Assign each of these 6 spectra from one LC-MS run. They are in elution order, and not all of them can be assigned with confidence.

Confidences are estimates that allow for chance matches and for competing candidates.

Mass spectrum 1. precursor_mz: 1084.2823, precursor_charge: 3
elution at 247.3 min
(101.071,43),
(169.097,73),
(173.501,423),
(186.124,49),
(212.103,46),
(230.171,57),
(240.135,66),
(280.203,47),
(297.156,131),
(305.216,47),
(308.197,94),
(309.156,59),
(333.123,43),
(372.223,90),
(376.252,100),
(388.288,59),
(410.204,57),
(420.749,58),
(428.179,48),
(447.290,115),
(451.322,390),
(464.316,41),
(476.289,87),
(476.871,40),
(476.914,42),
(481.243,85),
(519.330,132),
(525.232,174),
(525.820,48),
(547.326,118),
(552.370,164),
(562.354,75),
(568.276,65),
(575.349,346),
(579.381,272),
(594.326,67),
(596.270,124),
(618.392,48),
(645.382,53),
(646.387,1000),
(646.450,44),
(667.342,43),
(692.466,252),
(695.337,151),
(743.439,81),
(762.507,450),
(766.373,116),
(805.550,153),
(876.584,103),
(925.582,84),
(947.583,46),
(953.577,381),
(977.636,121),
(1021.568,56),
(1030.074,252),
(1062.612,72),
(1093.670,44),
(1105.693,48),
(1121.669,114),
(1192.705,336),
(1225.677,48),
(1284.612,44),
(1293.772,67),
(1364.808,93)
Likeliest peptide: (tmtpro)-AAQAPPLPAAPPNTDAVASTQTALLQK(tmtpro)
Chance of being right: 0.99
Lower-ranked matches: none
Precursor neutral mass: 3249.825 Da
Fragment annotation:
(101.071,43) Q immonium,
(169.097,73) internal AP,
(173.501,423) none,
(186.124,49) none,
(212.103,46) internal PN,
(230.171,57) none,
(240.135,66) internal PAA,
(280.203,47) none,
(297.156,131) internal QAP,
(305.216,47) cleaved tag,
(308.197,94) internal PPL,
(309.156,59) internal PPN,
(333.123,43) none,
(372.223,90) none,
(376.252,100) b1,
(388.288,59) none,
(410.204,57) internal PPNT,
(420.749,58) none,
(428.179,48) internal PNTD,
(447.290,115) b2,
(451.322,390) y1,
(464.316,41) none,
(476.289,87) internal PPLPA,
(476.871,40) none,
(476.914,42) none,
(481.243,85) none,
(519.330,132) none,
(525.232,174) internal PPNTD,
(525.820,48) none,
(547.326,118) internal PPLPAA,
(552.370,164) none,
(562.354,75) y2-17,
(568.276,65) none,
(575.349,346) b3,
(579.381,272) y2,
(594.326,67) none,
(596.270,124) internal PPNTDA,
(618.392,48) a4,
(645.382,53) none,
(646.387,1000) b4,
(646.450,44) none,
(667.342,43) none,
(692.466,252) y3,
(695.337,151) none,
(743.439,81) b5,
(762.507,450) none,
(766.373,116) none,
(805.550,153) y4,
(876.584,103) y5,
(925.582,84) a7,
(947.583,46) none,
(953.577,381) b7,
(977.636,121) y6,
(1021.568,56) y17-17^2,
(1030.074,252) y17^2,
(1062.612,72) none,
(1093.670,44) a9,
(1105.693,48) y7,
(1121.669,114) b9,
(1192.705,336) b10,
(1225.677,48) none,
(1284.612,44) none,
(1293.772,67) y9,
(1364.808,93) y10

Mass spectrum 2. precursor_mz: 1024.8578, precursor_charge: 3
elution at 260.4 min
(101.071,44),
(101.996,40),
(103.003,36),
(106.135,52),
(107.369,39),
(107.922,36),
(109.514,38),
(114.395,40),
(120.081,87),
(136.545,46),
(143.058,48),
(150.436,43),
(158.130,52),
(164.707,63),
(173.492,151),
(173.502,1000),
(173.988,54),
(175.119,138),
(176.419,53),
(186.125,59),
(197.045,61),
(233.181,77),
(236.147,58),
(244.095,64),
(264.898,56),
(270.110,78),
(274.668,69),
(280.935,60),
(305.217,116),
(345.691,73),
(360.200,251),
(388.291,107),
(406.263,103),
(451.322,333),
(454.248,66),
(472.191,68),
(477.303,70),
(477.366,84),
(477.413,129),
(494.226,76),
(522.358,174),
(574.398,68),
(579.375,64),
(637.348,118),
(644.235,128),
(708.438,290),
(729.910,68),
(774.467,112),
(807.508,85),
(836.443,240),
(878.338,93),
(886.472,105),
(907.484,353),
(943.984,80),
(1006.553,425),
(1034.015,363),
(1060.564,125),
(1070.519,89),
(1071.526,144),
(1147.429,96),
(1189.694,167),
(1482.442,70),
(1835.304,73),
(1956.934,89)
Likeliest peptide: (tmtpro)-ASSSAQAVPPSSC(cam)DFSPGDLVWAK(tmtpro)
Chance of being right: 0.90
Lower-ranked matches: none
Precursor neutral mass: 3071.552 Da
Fragment annotation:
(101.071,44) Q immonium,
(101.996,40) none,
(103.003,36) none,
(106.135,52) none,
(107.369,39) none,
(107.922,36) none,
(109.514,38) none,
(114.395,40) none,
(120.081,87) F immonium,
(136.545,46) none,
(143.058,48) none,
(150.436,43) none,
(158.130,52) none,
(164.707,63) none,
(173.492,151) none,
(173.502,1000) none,
(173.988,54) none,
(175.119,138) none,
(176.419,53) none,
(186.125,59) none,
(197.045,61) none,
(233.181,77) none,
(236.147,58) none,
(244.095,64) none,
(264.898,56) none,
(270.110,78) internal PGD,
(274.668,69) none,
(280.935,60) none,
(305.217,116) cleaved tag,
(345.691,73) none,
(360.200,251) none,
(388.291,107) none,
(406.263,103) none,
(451.322,333) y1,
(454.248,66) none,
(472.191,68) none,
(477.303,70) none,
(477.366,84) none,
(477.413,129) none,
(494.226,76) none,
(522.358,174) y2,
(574.398,68) none,
(579.375,64) none,
(637.348,118) b4,
(644.235,128) internal PPSSC(cam)D,
(708.438,290) y3,
(729.910,68) none,
(774.467,112) none,
(807.508,85) y4,
(836.443,240) b6,
(878.338,93) none,
(886.472,105) none,
(907.484,353) b7,
(943.984,80) none,
(1006.553,425) b8,
(1034.015,363) y16^2,
(1060.564,125) none,
(1070.519,89) none,
(1071.526,144) none,
(1147.429,96) none,
(1189.694,167) y8,
(1482.442,70) none,
(1835.304,73) none,
(1956.934,89) none

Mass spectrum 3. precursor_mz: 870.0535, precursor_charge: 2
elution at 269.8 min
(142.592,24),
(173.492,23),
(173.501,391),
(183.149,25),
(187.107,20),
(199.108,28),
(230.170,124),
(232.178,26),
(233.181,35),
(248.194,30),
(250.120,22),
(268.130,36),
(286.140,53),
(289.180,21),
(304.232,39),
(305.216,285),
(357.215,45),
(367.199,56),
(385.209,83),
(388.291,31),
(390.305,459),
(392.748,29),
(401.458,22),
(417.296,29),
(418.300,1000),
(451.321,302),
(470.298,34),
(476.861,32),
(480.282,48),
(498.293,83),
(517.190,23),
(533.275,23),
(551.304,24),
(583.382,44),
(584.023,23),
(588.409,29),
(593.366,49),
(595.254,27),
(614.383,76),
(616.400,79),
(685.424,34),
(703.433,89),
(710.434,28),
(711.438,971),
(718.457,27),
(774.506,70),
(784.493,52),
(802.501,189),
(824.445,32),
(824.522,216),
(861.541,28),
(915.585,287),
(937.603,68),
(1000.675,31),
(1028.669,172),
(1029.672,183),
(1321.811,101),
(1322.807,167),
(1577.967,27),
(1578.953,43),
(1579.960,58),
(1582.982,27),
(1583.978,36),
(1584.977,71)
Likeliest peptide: (tmtpro)-LPTSVLLPYK(tmtpro)
Chance of being right: 0.99
Lower-ranked matches: none
Precursor neutral mass: 1738.092 Da
Fragment annotation:
(142.592,24) none,
(173.492,23) none,
(173.501,391) none,
(183.149,25) none,
(187.107,20) internal SV,
(199.108,28) internal PT,
(230.170,124) none,
(232.178,26) none,
(233.181,35) none,
(248.194,30) none,
(250.120,22) none,
(268.130,36) internal PTS-18,
(286.140,53) internal PTS,
(289.180,21) none,
(304.232,39) none,
(305.216,285) cleaved tag,
(357.215,45) none,
(367.199,56) none,
(385.209,83) internal PTSV,
(388.291,31) none,
(390.305,459) a1,
(392.748,29) none,
(401.458,22) none,
(417.296,29) none,
(418.300,1000) b1,
(451.321,302) y1,
(470.298,34) none,
(476.861,32) none,
(480.282,48) none,
(498.293,83) internal PTSVL,
(517.190,23) none,
(533.275,23) none,
(551.304,24) none,
(583.382,44) none,
(584.023,23) none,
(588.409,29) a3,
(593.366,49) none,
(595.254,27) none,
(614.383,76) y2,
(616.400,79) b3,
(685.424,34) b4-18,
(703.433,89) b4,
(710.434,28) none,
(711.438,971) y3,
(718.457,27) none,
(774.506,70) a5,
(784.493,52) b5-18,
(802.501,189) b5,
(824.445,32) none,
(824.522,216) y4,
(861.541,28) parent-17^2,
(915.585,287) b6,
(937.603,68) y5,
(1000.675,31) a7,
(1028.669,172) b7,
(1029.672,183) b7 isotope,
(1321.811,101) y9,
(1322.807,167) none,
(1577.967,27) none,
(1578.953,43) none,
(1579.960,58) none,
(1582.982,27) none,
(1583.978,36) none,
(1584.977,71) none

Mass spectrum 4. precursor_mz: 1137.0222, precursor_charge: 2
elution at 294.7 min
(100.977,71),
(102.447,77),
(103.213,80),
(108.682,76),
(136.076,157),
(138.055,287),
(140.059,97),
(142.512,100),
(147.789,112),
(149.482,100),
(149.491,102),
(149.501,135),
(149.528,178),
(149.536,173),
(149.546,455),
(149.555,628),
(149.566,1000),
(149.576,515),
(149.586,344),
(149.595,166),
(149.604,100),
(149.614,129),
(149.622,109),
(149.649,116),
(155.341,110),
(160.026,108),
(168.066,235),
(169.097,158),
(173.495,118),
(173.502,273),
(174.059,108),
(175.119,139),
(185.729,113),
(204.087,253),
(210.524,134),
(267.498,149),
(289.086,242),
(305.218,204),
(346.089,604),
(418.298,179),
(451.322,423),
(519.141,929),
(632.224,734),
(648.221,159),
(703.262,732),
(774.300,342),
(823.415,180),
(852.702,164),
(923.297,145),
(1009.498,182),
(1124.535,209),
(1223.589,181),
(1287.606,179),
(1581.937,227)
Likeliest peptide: (ac)-MDDDIAALVVDNGSGM(ox)C(cam)K(tmtpro)
Chance of being right: 0.90
Lower-ranked matches: none
Precursor neutral mass: 2272.030 Da
Fragment annotation:
(100.977,71) none,
(102.447,77) none,
(103.213,80) none,
(108.682,76) none,
(136.076,157) none,
(138.055,287) none,
(140.059,97) none,
(142.512,100) none,
(147.789,112) none,
(149.482,100) none,
(149.491,102) none,
(149.501,135) none,
(149.528,178) none,
(149.536,173) none,
(149.546,455) none,
(149.555,628) none,
(149.566,1000) none,
(149.576,515) none,
(149.586,344) none,
(149.595,166) none,
(149.604,100) none,
(149.614,129) none,
(149.622,109) none,
(149.649,116) none,
(155.341,110) none,
(160.026,108) none,
(168.066,235) none,
(169.097,158) none,
(173.495,118) none,
(173.502,273) none,
(174.059,108) b1,
(175.119,139) none,
(185.729,113) none,
(204.087,253) none,
(210.524,134) none,
(267.498,149) none,
(289.086,242) b2,
(305.218,204) cleaved tag,
(346.089,604) internal DDD,
(418.298,179) none,
(451.322,423) y1,
(519.141,929) b4,
(632.224,734) b5,
(648.221,159) none,
(703.262,732) b6,
(774.300,342) b7,
(823.415,180) none,
(852.702,164) none,
(923.297,145) none,
(1009.498,182) none,
(1124.535,209) y8-64,
(1223.589,181) none,
(1287.606,179) y9,
(1581.937,227) none

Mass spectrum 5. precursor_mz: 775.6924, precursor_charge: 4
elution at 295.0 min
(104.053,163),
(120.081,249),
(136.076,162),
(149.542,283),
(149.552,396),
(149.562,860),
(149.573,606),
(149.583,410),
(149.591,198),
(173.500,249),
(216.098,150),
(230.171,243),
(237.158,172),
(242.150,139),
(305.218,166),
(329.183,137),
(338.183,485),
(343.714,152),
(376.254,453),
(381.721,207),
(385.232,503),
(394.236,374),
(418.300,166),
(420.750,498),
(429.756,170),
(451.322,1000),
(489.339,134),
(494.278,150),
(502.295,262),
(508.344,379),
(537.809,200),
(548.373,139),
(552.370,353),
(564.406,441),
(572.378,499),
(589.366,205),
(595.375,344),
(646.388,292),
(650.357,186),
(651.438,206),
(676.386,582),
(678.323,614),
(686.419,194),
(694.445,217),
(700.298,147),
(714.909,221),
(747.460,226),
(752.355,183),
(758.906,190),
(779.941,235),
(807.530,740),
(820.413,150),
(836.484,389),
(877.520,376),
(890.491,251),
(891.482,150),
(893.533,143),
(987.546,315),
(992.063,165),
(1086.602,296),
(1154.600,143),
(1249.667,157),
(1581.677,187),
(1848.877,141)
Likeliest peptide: (tmtpro)-APVNTAELTNLLMQQNHIGSVIK(tmtpro)
Chance of being right: 0.90
Lower-ranked matches: none
Precursor neutral mass: 3098.740 Da
Fragment annotation:
(104.053,163) M immonium,
(120.081,249) none,
(136.076,162) none,
(149.542,283) none,
(149.552,396) none,
(149.562,860) none,
(149.573,606) none,
(149.583,410) none,
(149.591,198) none,
(173.500,249) none,
(216.098,150) none,
(230.171,243) none,
(237.158,172) none,
(242.150,139) none,
(305.218,166) cleaved tag,
(329.183,137) internal LTN,
(338.183,485) none,
(343.714,152) none,
(376.254,453) b1,
(381.721,207) none,
(385.232,503) none,
(394.236,374) none,
(418.300,166) none,
(420.750,498) none,
(429.756,170) none,
(451.322,1000) y1,
(489.339,134) none,
(494.278,150) none,
(502.295,262) none,
(508.344,379) none,
(537.809,200) none,
(548.373,139) none,
(552.370,353) none,
(564.406,441) y2,
(572.378,499) b3,
(589.366,205) none,
(595.375,344) none,
(646.388,292) none,
(650.357,186) none,
(651.438,206) none,
(676.386,582) none,
(678.323,614) none,
(686.419,194) b4,
(694.445,217) none,
(700.298,147) none,
(714.909,221) none,
(747.460,226) none,
(752.355,183) none,
(758.906,190) none,
(779.941,235) y11^2,
(807.530,740) y5,
(820.413,150) none,
(836.484,389) y12^2,
(877.520,376) none,
(890.491,251) none,
(891.482,150) none,
(893.533,143) none,
(987.546,315) b7,
(992.063,165) y15-17^2,
(1086.602,296) none,
(1154.600,143) none,
(1249.667,157) none,
(1581.677,187) none,
(1848.877,141) none

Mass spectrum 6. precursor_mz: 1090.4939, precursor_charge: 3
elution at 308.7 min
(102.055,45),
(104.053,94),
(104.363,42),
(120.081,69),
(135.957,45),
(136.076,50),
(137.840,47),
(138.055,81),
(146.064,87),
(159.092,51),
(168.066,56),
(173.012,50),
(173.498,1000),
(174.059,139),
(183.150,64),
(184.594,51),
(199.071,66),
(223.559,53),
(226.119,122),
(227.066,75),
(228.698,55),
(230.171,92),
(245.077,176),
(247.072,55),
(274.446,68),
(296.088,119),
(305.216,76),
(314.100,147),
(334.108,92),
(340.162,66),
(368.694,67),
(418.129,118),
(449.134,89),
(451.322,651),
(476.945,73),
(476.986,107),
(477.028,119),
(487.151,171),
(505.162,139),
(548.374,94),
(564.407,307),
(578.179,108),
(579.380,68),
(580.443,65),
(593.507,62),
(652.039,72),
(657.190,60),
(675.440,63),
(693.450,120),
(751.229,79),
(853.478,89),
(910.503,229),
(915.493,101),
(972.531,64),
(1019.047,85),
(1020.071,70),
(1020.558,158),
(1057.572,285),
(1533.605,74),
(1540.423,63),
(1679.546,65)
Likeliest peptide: (ac)-MEDSMDMDM(ox)SPLRPQNYLFGC(cam)ELK(tmtpro)
Chance of being right: 0.45
Lower-ranked matches: (ac)-MEDSMDM(ox)DMSPLRPQNYLFGC(cam)ELK(tmtpro) (confidence 0.40); something unlisted (confidence 0.15)
Precursor neutral mass: 3268.460 Da
Fragment annotation for the first candidate:
(102.055,45) E immonium,
(104.053,94) M immonium,
(104.363,42) none,
(120.081,69) F immonium,
(135.957,45) none,
(136.076,50) Y immonium,
(137.840,47) none,
(138.055,81) none,
(146.064,87) a1,
(159.092,51) none,
(168.066,56) none,
(173.012,50) none,
(173.498,1000) none,
(174.059,139) b1,
(183.150,64) none,
(184.594,51) none,
(199.071,66) none,
(223.559,53) none,
(226.119,122) none,
(227.066,75) none,
(228.698,55) none,
(230.171,92) none,
(245.077,176) none,
(247.072,55) none,
(274.446,68) none,
(296.088,119) none,
(305.216,76) cleaved tag,
(314.100,147) none,
(334.108,92) internal DSM,
(340.162,66) internal PQN,
(368.694,67) none,
(418.129,118) b3,
(449.134,89) internal DSMD,
(451.322,651) y1,
(476.945,73) none,
(476.986,107) none,
(477.028,119) none,
(487.151,171) b4-18,
(505.162,139) b4,
(548.374,94) none,
(564.407,307) y2,
(578.179,108) none,
(579.380,68) none,
(580.443,65) none,
(593.507,62) none,
(652.039,72) none,
(657.190,60) none,
(675.440,63) y3-18,
(693.450,120) y3,
(751.229,79) b6,
(853.478,89) y4,
(910.503,229) y5,
(915.493,101) none,
(972.531,64) none,
(1019.047,85) none,
(1020.071,70) y14^2,
(1020.558,158) none,
(1057.572,285) y6,
(1533.605,74) b13-64,
(1540.423,63) none,
(1679.546,65) none

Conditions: organism=Mus musculus. Proteolysis was carried out with trypsin. The peptide ions were fragmented by HCD; the mass spectrometer was Orbitrap Fusion.